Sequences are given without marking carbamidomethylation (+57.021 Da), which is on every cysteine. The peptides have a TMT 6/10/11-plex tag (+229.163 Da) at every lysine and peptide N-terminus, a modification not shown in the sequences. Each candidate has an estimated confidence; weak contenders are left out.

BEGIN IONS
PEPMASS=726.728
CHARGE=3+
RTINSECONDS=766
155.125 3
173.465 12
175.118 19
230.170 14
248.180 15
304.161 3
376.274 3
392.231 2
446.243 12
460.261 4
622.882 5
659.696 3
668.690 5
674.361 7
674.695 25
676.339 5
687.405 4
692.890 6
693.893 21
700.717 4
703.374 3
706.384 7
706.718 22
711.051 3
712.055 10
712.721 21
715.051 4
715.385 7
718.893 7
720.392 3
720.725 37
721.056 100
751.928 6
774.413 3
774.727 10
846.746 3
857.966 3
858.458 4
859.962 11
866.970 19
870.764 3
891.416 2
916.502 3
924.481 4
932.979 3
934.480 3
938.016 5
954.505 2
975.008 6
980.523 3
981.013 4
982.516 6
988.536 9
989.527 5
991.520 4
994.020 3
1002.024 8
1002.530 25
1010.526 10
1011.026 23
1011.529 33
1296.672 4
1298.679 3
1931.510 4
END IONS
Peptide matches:
1) TDTQVLKEESERER [high]
PTMs: only the fixed ones
Calculated mass: 2177.1694 Da
Backbone bonds with an ion: 9 of 13
Species: Chaetomium thermophilum
What each peak is: 175.118 (y1); 230.170 (intact tag); 304.161 (y2); 446.243 (b2); 460.261 (y3); 622.882 (b7++); 676.339 (y5); 687.405 (b8++); 720.725 (parent-H2O+++); 721.056 (parent-NH3+++); 751.928 (b9++); 774.413 (b5); 857.966 (y12-H2O++); 858.458 (y12-NH3++); 859.962 (b11++); 866.970 (y12++); 924.481 (y13++); 938.016 (b12++); 994.020 (b13-NH3++); 1002.530 (b13++)

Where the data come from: The specimen is from Thermochaetoides thermophila. Conditions of this sample: strain: CGMCC 3.17990; material: mycelium; medium: CCM medium; time: 3 days growth; temperature: 30, 50 and 55 °C mixed in one TMT set; fraction: 5. The digestion used trypsin. Precursors were fragmented using HCD; instrument: Q Exactive Plus.